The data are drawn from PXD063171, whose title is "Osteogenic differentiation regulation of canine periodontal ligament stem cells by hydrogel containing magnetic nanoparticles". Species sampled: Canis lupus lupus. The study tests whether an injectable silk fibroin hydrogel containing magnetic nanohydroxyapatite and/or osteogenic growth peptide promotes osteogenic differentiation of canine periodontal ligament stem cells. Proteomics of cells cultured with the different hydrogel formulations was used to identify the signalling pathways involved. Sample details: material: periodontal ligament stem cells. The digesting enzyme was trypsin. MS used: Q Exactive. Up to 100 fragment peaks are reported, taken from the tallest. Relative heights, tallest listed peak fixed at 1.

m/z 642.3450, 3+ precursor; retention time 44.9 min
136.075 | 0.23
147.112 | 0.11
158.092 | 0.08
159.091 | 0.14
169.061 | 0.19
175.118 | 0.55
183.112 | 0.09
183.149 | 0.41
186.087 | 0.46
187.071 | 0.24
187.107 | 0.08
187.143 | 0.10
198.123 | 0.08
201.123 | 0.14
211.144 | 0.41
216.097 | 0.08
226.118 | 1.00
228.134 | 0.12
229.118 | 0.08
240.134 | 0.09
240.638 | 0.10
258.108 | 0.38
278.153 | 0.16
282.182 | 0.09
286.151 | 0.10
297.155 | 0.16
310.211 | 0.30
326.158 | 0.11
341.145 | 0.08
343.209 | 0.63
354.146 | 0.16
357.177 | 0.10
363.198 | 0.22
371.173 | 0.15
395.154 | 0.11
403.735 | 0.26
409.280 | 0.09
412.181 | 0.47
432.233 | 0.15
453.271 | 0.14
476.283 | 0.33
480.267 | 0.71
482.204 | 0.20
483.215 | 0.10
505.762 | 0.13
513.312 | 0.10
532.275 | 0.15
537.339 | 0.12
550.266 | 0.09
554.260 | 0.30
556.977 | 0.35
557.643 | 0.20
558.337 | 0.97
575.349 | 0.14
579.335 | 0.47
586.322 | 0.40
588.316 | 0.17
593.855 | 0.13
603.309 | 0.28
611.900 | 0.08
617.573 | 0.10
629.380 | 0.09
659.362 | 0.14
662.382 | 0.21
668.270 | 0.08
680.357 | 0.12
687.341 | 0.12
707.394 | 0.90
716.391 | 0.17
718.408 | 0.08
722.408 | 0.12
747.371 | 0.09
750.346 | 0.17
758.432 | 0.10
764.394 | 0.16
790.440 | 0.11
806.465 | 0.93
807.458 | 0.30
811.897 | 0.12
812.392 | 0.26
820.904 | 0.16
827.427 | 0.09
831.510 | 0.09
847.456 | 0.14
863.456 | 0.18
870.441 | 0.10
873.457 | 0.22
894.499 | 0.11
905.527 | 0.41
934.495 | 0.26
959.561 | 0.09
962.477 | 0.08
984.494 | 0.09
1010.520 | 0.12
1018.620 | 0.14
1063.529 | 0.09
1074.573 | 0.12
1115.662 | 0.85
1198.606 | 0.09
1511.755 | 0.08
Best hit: C(pyrocam)LPQADAAPLVVQVHPAR, 40%
Measured neutral mass: 1924.013 Da
Identified fragments:
- 158.09: y1-NH3
- 175.12: y1
- 240.13: int AAP
- 240.64: y4(2+)
- 258.11: int ADA
- 282.18: int APL
- 297.16: int PQA
- 310.21: int PLV
- 326.16: a3
- 343.21: y3
- 354.15: b3
- 403.74: y7(2+)
- 409.28: int PLVV
- 412.18: int PQAD
- 453.27: y8(2+)
- 480.27: y4
- 482.20: b4
- 483.22: int PQADA
- 537.34: int PLVVQ
- 554.26: int PQADAA
- 556.98: y16(3+)
- 558.34: y10(2+)
- 579.34: y5
- 593.86: y11(2+)
- 629.38: y12(2+)
- 668.27: b6
- 707.39: y6
- 722.41: y14(2+)
- 806.47: y7
- 905.53: y8
- 1018.62: y9
- 1115.66: y10